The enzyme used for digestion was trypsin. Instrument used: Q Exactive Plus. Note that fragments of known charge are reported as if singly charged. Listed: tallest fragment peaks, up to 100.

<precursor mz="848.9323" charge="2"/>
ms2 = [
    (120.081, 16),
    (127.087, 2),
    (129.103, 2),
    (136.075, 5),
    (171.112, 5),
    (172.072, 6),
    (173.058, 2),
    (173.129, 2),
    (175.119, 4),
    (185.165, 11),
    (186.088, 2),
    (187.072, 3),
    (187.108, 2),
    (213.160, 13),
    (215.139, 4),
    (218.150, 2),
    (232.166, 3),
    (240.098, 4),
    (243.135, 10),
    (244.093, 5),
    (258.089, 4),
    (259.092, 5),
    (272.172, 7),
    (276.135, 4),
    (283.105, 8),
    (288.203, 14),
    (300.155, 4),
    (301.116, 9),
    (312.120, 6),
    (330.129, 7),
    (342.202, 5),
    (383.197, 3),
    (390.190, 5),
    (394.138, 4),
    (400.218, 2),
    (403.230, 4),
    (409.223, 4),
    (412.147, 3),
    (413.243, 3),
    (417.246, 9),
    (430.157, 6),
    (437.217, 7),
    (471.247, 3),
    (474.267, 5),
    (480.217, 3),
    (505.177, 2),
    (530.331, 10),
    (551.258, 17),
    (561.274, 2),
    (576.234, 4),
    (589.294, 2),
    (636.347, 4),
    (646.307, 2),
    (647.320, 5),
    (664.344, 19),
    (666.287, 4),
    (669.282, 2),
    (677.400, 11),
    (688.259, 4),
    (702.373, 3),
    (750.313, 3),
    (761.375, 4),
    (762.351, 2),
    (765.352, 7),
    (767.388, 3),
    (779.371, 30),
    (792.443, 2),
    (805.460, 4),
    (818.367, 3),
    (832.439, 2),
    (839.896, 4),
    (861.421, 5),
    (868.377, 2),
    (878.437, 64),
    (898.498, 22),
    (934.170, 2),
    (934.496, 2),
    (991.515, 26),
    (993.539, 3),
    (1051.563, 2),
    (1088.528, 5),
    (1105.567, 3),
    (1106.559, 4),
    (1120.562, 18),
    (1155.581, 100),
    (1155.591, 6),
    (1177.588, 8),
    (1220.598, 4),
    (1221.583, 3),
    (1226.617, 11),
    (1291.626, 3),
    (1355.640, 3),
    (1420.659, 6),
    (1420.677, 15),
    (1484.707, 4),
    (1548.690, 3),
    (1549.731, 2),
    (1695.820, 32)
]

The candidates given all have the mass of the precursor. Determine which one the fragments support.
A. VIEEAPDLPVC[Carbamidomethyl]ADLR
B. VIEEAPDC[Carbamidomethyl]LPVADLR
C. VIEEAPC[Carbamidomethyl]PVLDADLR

Pick C, VIEEAPC[Carbamidomethyl]PVLDADLR.

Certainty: high, 99%
What each peak is: 1155.581 = y10, 898.498 = y8, 288.203 = y2, 213.160 = b2, 1226.617 = y11, 185.165 = a2, 330.129 = internal EEA, 312.120 = internal EEA-H2O, 342.202 = b3, 474.267 = y4, 1484.707 = y13, 403.230 = y3, 300.155 = internal LDA, 175.119 = y1, 702.373 = y6, 471.247 = b4, 589.294 = y5